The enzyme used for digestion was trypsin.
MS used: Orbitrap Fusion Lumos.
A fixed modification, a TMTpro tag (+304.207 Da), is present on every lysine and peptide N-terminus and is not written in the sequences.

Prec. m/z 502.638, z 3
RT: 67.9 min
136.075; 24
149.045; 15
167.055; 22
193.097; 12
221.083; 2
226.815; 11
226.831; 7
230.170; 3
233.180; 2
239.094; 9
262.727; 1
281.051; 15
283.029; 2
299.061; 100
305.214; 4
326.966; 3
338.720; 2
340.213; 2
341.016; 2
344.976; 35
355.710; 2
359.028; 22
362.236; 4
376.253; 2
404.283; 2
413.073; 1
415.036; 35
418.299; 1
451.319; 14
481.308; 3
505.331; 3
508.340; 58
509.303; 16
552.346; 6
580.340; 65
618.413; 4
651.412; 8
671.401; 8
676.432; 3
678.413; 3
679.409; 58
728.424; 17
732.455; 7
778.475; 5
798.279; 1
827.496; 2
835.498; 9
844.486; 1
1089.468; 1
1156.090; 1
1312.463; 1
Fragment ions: 136.075 imm(Y), 305.214 cleaved tag, 362.236 b1+, 451.319 y1+, 481.308 a2+, 508.340 y2+, 509.303 b2+, 552.346 a3+, 580.340 b3+, 651.412 a4+, 671.401 y3+, 679.409 b4+, 728.424 y4+, 778.475 b5+, 827.496 y5+, 835.498 b6+
ID: GFAVVGYGK
Reliability: 0.99
Runners-up: none found
Chemical formula: C59[13C]14H114N12[15N]4O17
Calculated monoisotopic mass: 1504.8899 Da
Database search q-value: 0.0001
Neutral mass: 1504.892 Da